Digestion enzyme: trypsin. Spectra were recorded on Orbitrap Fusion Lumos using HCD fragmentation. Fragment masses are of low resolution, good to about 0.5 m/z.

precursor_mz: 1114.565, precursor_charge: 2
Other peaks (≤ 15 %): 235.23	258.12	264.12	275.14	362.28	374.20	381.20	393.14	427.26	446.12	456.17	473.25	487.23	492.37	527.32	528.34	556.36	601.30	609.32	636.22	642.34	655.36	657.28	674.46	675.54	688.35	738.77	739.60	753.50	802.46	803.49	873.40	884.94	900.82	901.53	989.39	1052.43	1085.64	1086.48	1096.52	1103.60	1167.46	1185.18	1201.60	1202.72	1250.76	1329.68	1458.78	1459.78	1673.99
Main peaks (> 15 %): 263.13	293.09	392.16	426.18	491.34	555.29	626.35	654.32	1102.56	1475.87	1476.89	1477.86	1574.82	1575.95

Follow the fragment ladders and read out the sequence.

Precursor m/z = 1114.565, charge = 2+, neutral mass = 2227.115 Da.

y series, read from the C-terminus, beginning at water plus a proton (19.018):
y2 275.14: +256.12 = maybe K/Q + K/Q
y3 374.20: +99.06 = V
y4 487.23: +113.03 = L/I
y5 601.30: +114.07 = N
y6 688.35: +87.05 = S
y7 802.46: +114.11 = N
y8 901.53: +99.07 = V
y10 1102.56: +201.03 = a mass that would fit N + S
y ion 1475.87: +373.31 = unidentified residues
y ion 1574.82: +98.95 = V
y ion 1673.99: +99.17 = V
MH+ exceeds the last y ion by 554.13, corresponding to unidentified residues

b series, N-terminal residue first, counted from a proton (1.007):
b2 263.13: +262.12 = a mass that would fit D + F, or D + M(+15.99), or M + M, or V + Y
b3 426.18: +163.05 = Y
b4 555.29: +129.11 = E
b5 654.32: +99.03 = V
b6 753.50: +99.18 = V

These steps get as far as (262.12 Da)YEVV(373.31 Da)(201.03 Da)VNSNLV(256.12 Da), leaving the gaps open. Each L may be isoleucine.

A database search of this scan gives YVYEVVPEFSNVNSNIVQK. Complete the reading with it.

- YV: calculated 262.132, observed 262.12
- PEF: calculated 373.164, observed 373.31
- SN: calculated 201.075, observed 201.03
- QK: calculated 256.154, observed 256.12
Whole peptide: calculated 2227.116 Da, measured 2227.115.

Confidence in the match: 0.99
Annotation:
235.23	a2
258.12	y2-NH3
263.13	b2
275.14	y2
374.20	y3
426.18	b3
487.23	y4
527.32	a4
555.29	b4
556.36	b4 iso1
601.30	y5
626.35	a5
636.22	b5-H2O
654.32	b5
655.36	b5 iso1
688.35	y6
738.77	y13²⁺
753.50	b6
802.46	y7
803.49	y7 iso1
901.53	y8
1085.64	y10-NH3
1102.56	y10
1103.60	y10 iso1
1458.78	y13-NH3
1459.78	y13-NH3 iso1
1475.87	y13
1476.89	y13 iso1
1574.82	y14
1575.95	y14 iso1
1673.99	y15